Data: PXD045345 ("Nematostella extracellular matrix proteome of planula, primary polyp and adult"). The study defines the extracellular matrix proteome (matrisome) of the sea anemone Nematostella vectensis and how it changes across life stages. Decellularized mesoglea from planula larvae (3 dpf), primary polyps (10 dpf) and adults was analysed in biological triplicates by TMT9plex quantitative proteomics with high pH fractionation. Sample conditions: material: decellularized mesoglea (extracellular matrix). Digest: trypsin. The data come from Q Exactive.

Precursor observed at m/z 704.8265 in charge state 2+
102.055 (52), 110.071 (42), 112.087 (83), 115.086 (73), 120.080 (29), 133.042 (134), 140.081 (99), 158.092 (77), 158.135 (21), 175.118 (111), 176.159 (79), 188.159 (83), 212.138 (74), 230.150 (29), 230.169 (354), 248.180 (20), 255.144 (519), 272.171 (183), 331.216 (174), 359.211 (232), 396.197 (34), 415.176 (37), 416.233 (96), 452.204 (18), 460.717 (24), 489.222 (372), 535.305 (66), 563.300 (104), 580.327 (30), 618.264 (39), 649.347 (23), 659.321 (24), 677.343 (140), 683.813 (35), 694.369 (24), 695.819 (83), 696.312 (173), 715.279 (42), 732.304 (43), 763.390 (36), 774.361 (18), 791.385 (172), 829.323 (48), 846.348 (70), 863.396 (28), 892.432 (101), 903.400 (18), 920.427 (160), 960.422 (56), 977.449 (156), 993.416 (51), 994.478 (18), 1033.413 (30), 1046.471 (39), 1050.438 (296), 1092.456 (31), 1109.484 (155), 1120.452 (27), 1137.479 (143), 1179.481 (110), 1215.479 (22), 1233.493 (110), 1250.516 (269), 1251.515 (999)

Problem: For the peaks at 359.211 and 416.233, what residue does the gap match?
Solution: The separation is 57.022, consistent with glycine (G) at residue mass 57.021.

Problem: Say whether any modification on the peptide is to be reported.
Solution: Yes. Modification(s): a TMT 6/10/11-plex tag on the N-terminus and carbamidomethylation on C8.

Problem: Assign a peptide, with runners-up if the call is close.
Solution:
* [+229.1629]-EGFNNEGC[+57.0215]PR - confident, 99%

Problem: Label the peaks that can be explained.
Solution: 102.055 -> imm E, 112.087 -> imm R-NH3, 120.080 -> imm F, 133.042 -> imm C(cam), 158.092 -> y1-NH3, 175.118 -> y1, 230.169 -> whole tag, 255.144 -> y2-NH3, 272.171 -> y2, 331.216 -> a1, 359.211 -> b1, 415.176 -> y3-NH3, 416.233 -> b2, 489.222 -> y4, 535.305 -> a3, 563.300 -> b3, 618.264 -> y5, 649.347 -> a4, 677.343 -> b4, 695.819 -> precursor-H2O++, 696.312 -> precursor-NH3++, 715.279 -> y6-NH3, 732.304 -> y6, 763.390 -> a5, 774.361 -> b5-NH3, 791.385 -> b5, 829.323 -> y7-NH3, 846.348 -> y7, 892.432 -> a6, 903.400 -> b6-NH3, 920.427 -> b6, 960.422 -> b7-NH3, 977.449 -> b7, 993.416 -> y8, 1033.413 -> y9-NH3, 1050.438 -> y9, 1109.484 -> a8, 1120.452 -> b8-NH3, 1137.479 -> b8

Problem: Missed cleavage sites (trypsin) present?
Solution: No.